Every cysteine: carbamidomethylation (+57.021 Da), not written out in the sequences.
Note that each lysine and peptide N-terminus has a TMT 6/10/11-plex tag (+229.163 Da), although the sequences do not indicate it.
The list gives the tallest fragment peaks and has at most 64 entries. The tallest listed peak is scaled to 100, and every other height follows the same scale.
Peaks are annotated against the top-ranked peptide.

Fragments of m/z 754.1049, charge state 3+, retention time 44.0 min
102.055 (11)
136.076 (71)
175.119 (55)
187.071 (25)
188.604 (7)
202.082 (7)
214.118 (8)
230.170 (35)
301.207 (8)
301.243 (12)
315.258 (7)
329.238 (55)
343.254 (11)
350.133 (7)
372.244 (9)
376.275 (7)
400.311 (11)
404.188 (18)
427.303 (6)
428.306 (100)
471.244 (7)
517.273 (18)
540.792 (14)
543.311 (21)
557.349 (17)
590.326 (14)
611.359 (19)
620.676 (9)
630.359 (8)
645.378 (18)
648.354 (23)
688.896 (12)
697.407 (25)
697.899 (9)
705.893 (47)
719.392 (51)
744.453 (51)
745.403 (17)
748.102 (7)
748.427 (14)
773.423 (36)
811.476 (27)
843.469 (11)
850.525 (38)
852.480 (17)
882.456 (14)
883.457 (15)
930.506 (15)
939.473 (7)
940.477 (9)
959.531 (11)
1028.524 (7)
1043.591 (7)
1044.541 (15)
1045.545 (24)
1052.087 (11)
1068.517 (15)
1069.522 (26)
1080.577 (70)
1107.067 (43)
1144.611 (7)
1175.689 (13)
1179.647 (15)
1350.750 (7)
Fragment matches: 175.119 is y1; 850.525 is y7; 1175.689 is y10; 852.480 is y15²⁺; 959.531 is y17²⁺; 343.254 is b1; 557.349 is b3; 773.423 is b5; 543.311 is b8²⁺; 705.893 is b11²⁺; 930.506 is b15²⁺; 1043.591 is b17²⁺; 843.469 is y15-H2O²⁺; 315.258 is a1; 748.102 is precursor-H2O³⁺; 748.427 is precursor-NH3³⁺; 230.170 is tag ion
Interpretation: IVDTDVGRPIDHVVNILR
Reliability: 90%
Formula: C97[13C]4H171N28[15N]O29 | Error: +1.2 ppm | Backbone bonds with an ion: 7 of 17 | Observed mass: 2259.293 Da

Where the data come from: Organism(s): Oceanidesulfovibrio marinus. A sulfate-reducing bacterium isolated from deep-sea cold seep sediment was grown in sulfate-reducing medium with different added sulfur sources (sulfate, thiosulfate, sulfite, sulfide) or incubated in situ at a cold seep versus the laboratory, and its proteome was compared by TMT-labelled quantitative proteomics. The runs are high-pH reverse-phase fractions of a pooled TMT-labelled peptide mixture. The proteins had been digested by trypsin. For these measurements the instrument was Q Exactive Plus and fragmentation was done by HCD.